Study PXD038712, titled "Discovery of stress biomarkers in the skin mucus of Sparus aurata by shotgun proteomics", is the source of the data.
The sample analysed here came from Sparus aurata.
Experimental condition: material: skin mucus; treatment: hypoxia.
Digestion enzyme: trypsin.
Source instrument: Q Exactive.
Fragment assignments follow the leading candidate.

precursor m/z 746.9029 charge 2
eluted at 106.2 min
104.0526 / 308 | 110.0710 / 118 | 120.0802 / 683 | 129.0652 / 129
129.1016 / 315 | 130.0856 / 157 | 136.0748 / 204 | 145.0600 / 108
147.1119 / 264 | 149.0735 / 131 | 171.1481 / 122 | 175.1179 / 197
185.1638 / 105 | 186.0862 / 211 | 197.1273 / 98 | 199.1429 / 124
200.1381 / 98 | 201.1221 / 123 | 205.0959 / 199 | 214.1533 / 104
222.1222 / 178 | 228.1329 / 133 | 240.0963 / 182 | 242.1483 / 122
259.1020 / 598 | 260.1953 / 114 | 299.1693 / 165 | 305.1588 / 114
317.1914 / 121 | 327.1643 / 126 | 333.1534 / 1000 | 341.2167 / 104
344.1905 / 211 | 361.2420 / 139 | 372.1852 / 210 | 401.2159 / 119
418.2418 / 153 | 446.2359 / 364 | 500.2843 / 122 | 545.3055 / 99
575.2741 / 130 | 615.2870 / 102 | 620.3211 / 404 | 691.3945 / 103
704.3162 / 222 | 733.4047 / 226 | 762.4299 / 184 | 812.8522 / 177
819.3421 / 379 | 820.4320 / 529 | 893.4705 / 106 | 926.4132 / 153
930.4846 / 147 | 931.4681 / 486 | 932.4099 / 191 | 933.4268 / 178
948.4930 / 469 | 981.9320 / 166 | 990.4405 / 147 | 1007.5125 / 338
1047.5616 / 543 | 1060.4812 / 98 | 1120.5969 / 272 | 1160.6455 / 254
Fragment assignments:
- 147.1119: y(1)
- 260.1953: y(2)
- 361.2420: y(3)
- 620.3211: y(6)
- 733.4047: y(7)
- 820.4320: y(8)
- 948.4930: y(9)
- 1047.5616: y(10)
- 1160.6455: y(11)
- 205.0959: b(2)
- 333.1534: b(3)
- 446.2359: b(4)
- 545.3055: b(5)
- 129.1016: y(1)-H2O
- 130.0856: y(1)-NH3
- 930.4846: y(9)-H2O
- 931.4681: y(9)-NH3
- 305.1588: a(3)
- 418.2418: a(4)
- 145.0600: internal GS
- 186.0862: internal GQ
- 200.1381: internal VQ-CO
- 201.1221: internal SL
- 214.1533: internal QL-CO
- 228.1329: internal VQ
- 242.1483: internal QL
- 299.1693: internal GQL
- 341.2167: internal QLV
- 120.0802: immonium F
Possible peptides:
1. FGQLVQSLGSDTLK - 99%
Modifications: none; Elemental formula: C66H109N17O22; Calculated mass: 1491.7933 Da; Mass error: -1.4 ppm; Explained intensity: 55%; Cleavages seen: 10 of 13; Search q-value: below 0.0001; From protein: Major vault protein (MVP, A0A671WGR6); Protein positions: 816-829; Protein's organism: Sparus aurata; Observed mass: 1491.791 Da